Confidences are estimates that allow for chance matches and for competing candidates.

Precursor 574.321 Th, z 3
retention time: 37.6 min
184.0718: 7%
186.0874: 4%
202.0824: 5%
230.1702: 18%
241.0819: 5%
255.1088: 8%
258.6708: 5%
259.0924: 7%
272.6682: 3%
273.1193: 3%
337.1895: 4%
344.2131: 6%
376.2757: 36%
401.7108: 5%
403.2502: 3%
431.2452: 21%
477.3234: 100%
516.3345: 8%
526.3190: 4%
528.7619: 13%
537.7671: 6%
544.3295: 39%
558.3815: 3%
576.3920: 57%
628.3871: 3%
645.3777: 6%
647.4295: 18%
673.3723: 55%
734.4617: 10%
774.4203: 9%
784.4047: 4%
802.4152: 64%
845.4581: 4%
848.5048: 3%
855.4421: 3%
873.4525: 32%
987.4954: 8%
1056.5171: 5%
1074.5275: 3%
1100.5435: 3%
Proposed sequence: (+229.16)-NSIEEANSAVTK(+229.16)
Chance of being right: 99%
Elemental formula: C67[13C]8H127N17[15N]2O26
Monoisotopic mass: 1719.9409 Da
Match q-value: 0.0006
Protein match: Head-specific guanylate cyclase (Gycalpha99B, Q07093)
Protein positions: 419-430
Neutral mass: 1719.941 Da
Annotated peaks:
477.3234 → y2
802.4152 → b5
576.3920 → y3
673.3723 → b4
544.3295 → b3
376.2757 → y1
873.4525 → b6
431.2452 → b2
647.4295 → y4
230.1702 → cleaved tag
734.4617 → y5
774.4203 → a5
987.4954 → b7
516.3345 → a3
255.1088 → internal-ANS-H2O
184.0718 → internal-NS-H2O
259.0924 → internal-EE
344.2131 → b1
645.3777 → a4
202.0824 → internal-NS
1056.5171 → b8-H2O
241.0819 → internal-EE-H2O
186.0874 → internal-AN
784.4047 → b5-H2O
526.3190 → b3-H2O
845.4581 → a6
848.5048 → y6
855.4421 → b6-H2O
1074.5275 → b8
273.1193 → internal-ANS
558.3815 → y3-H2O
403.2502 → a2

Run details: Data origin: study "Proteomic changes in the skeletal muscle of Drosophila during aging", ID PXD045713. Source species: Drosophila melanogaster. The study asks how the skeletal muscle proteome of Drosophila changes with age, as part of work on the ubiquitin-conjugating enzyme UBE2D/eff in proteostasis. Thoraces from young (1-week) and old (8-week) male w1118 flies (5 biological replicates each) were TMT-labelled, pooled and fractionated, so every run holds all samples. Experimental condition: run type: fraction series; strain: w1118; material: thorax (skeletal muscle), male; mixed conditions: age 1 week and 8 weeks; fraction: 7. Digestion enzyme: trypsin. Instrument used: Orbitrap Fusion. Fragmentation used: HCD.